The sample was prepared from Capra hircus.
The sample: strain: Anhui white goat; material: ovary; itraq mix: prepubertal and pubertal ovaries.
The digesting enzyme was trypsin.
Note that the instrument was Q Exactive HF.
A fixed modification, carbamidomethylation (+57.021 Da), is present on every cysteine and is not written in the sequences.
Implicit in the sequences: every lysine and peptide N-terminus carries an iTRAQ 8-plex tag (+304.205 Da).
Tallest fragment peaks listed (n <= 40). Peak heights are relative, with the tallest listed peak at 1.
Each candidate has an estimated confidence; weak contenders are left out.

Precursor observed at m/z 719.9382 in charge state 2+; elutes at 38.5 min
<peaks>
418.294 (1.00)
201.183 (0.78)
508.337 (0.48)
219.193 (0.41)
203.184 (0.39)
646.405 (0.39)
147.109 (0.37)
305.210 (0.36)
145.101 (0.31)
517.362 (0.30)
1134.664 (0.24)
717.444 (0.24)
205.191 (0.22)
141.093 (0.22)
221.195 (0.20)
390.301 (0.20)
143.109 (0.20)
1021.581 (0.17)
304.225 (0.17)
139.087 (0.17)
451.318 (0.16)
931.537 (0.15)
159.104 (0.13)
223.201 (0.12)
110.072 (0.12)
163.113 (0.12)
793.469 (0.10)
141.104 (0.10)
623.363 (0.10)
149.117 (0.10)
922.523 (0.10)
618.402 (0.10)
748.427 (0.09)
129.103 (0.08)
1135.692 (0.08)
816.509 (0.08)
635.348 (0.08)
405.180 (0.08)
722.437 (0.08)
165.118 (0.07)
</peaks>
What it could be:
#1 LVEAVDGK 80%
#2 IVEAVDGK 20%
Mass alone cannot separate the I and L versions.
Observed mass: 1437.862 Da
Annotation under the best match:
ion	m/z
y1+	451.318
y2+	508.337
y3+	623.363
y4+	722.437
y5+	793.469
y6+	922.523
y7+	1021.581
b1+	418.294
b2+	517.362
b3+	646.405
b4+	717.444
b5+	816.509
b6+	931.537
a1+	390.301
a3+	618.402
tag ion	305.210